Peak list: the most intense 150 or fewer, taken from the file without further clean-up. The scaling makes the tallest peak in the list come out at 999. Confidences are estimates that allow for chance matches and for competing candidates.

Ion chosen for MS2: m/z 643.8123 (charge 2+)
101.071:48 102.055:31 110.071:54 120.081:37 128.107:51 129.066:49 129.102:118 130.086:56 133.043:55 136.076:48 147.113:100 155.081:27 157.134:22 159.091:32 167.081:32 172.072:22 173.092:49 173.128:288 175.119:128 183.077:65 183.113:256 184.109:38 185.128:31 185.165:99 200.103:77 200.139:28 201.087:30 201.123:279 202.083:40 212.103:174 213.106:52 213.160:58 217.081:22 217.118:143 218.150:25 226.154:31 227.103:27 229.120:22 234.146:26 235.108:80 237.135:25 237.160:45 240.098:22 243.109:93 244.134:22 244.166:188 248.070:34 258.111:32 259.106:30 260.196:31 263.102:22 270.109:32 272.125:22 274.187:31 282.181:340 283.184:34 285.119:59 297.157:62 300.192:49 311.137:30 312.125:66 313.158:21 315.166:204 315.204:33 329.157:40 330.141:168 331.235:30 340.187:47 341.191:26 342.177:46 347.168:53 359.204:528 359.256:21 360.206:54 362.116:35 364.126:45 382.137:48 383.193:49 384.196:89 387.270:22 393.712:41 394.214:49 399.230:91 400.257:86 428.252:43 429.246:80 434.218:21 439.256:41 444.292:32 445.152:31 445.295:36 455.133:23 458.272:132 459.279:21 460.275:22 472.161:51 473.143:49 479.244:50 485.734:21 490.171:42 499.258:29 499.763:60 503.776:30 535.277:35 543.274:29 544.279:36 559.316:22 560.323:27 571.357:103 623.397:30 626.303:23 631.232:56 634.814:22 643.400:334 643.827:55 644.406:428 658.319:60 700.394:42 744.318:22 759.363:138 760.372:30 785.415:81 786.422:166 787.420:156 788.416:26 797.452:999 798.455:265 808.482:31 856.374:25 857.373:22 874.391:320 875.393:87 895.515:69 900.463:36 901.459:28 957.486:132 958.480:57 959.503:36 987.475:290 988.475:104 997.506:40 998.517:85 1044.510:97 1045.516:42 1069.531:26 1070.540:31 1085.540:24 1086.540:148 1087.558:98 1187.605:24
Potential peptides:
1. AGNSC[+57.0215]PELVPSR, 0.99
Mods: carbamidomethylation on C5
Mass error: +1.2 ppm
Order not shown by the fragments: A1-G2, P10-S11
Peaks accounted for: 175.119 is y1; 359.204 is y3; 458.272 is y4; 571.357 is y5; 700.394 is y6; 797.452 is y7; 399.230 is y7++; 957.486 is y8; 479.244 is y8++; 1044.510 is y9; 129.066 is b2; 243.109 is b3; 330.141 is b4; 490.171 is b5; 341.191 is y3-H2O; 342.177 is y3-NH3; 472.161 is b5-H2O; 473.143 is b5-NH3; 101.071 is a2; 259.106 is internal GNS; 340.187 is internal PEL; 439.256 is internal PELV; 102.055 is imm E; 133.043 is imm C(cam); 360.206 is y3 13C; 459.279 is y4 13C; 798.455 is y7 13C; 1045.516 is y9 13C
Probably mixed in: EASPNPEDGIVR, 2+, precursor 642.32. Ions: 201.087 is b2; 274.187 is y2; 387.270 is y3; 444.292 is y4; 559.316 is y5; 785.415 is y7

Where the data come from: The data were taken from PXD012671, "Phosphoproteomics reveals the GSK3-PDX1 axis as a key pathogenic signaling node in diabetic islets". The study's record names Homo sapiens and Mus musculus. Experimental condition: material: pancreatic islets. Digest: trypsin. Peptides were fragmented with HCD and the spectra were recorded on Q Exactive.